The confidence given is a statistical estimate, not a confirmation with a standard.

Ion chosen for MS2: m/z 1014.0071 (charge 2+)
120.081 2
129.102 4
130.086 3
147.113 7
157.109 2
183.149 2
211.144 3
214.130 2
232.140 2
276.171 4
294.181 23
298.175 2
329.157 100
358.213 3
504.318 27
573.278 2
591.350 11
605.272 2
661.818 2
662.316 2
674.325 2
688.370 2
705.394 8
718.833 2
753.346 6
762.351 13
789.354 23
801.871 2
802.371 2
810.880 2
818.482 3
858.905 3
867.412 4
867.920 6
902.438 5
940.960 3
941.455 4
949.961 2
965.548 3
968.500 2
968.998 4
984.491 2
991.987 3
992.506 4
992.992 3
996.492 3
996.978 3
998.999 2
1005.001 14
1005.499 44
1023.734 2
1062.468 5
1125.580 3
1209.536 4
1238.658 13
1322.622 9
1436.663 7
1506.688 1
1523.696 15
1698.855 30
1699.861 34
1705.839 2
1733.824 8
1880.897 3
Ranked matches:
1) RGDPFTDLC[Carbamidomethyl]FLNSPIFK (99%)
Molecular formula: C93H139N23O26S
Theoretical neutral mass: 2025.9982 Da
Cleavages seen: 14 of 16
Neutral mass: 2026.000 Da
Residues the ladder does not order: R1-G2, P4-F5
Peak assignments: 120.081 immonium F; 129.102 y1-H2O; 130.086 y1-NH3; 147.113 y1; 183.149 PI-CO internal; 211.144 PI internal; 214.130 b2; 276.171 y2-H2O; 294.181 y2; 298.175 SPI internal; 329.157 b3; 358.213 PIF internal; 504.318 y4; 573.278 b5; 591.350 y5; 605.272 b10²⁺; 661.818 b11²⁺; 662.316 b11²⁺+i; 674.325 b6; 688.370 y6-NH3; 705.394 y6; 718.833 b12²⁺; 753.346 b13-H2O²⁺; 762.351 b13²⁺; 789.354 b7; 801.871 b14-H2O²⁺; 802.371 b14-NH3²⁺; 810.880 b14²⁺; 818.482 y7; 858.905 b15-NH3²⁺; 867.412 b15²⁺; 867.920 b15²⁺+i; 902.438 b8; 940.960 b16²⁺; 941.455 b16²⁺+i; 965.548 y8; 1005.001 precursor-H2O²⁺; 1005.499 precursor-NH3²⁺; 1062.468 b9; 1125.580 y9; 1209.536 b10; 1238.658 y10; 1322.622 b11; 1436.663 b12; 1523.696 b13; 1698.855 y14; 1699.861 y14+i; 1705.839 a15; 1733.824 b15; 1880.897 b16

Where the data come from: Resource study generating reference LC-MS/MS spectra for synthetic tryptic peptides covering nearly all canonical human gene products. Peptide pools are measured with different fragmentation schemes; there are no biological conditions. Sample details: run type: standard. Fragmentation was carried out by HCD. Material: synthetic peptides.